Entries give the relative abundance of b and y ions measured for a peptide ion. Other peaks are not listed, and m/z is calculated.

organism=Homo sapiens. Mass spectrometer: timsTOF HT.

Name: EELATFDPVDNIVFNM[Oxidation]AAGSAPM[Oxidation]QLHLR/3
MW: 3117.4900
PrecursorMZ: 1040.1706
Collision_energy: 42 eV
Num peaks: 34
259.09 752 b2
288.20 301 y2
372.18 703 b3
425.26 204 y3
443.21 424 b4
455.75 618 y7²⁺
534.78 548 y9²⁺
538.35 322 y4
544.26 338 b5
563.30 204 y10²⁺
598.81 306 y11²⁺
634.33 381 y12²⁺
666.40 188 y5
691.33 226 b6
764.87 387 y14²⁺
806.36 494 b7
838.41 285 y15²⁺
887.94 258 y16²⁺
910.49 414 y7
944.48 242 y17²⁺
981.53 269 y8
1001.50 311 y18²⁺
1059.02 166 y19²⁺
1068.56 199 y9
1117.50 376 b10
1125.58 150 y10
1157.08 999 y21²⁺
1196.62 269 y11
1214.59 988 y22²⁺
1288.13 269 y23²⁺
1338.65 124 y24²⁺
1374.17 236 y25²⁺
1430.71 306 y26²⁺
1528.74 290 y14

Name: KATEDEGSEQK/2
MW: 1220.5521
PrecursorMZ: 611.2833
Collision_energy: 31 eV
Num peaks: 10
430.23 385 b4
548.27 990 y5
677.31 532 y6
792.34 403 y7
818.35 376 b8
921.38 706 y8
947.40 568 b9
1022.43 999 y9
1075.45 522 b10
1093.46 614 y10

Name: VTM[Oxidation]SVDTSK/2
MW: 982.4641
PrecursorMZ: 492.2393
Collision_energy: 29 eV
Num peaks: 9
234.14 67 y2
335.19 93 y3
435.19 61 b4
450.22 277 y4
549.29 186 y5
636.32 781 y6
649.29 93 b6
783.36 999 y7
884.40 277 y8

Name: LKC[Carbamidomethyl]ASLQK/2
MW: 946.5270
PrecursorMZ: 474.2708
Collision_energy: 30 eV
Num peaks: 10
275.17 58 y2
388.26 118 y3
402.22 230 b3
473.25 70 b4
475.29 99 y4
546.32 176 y5
560.29 116 b5
673.37 67 b6
706.36 999 y6
834.45 334 y7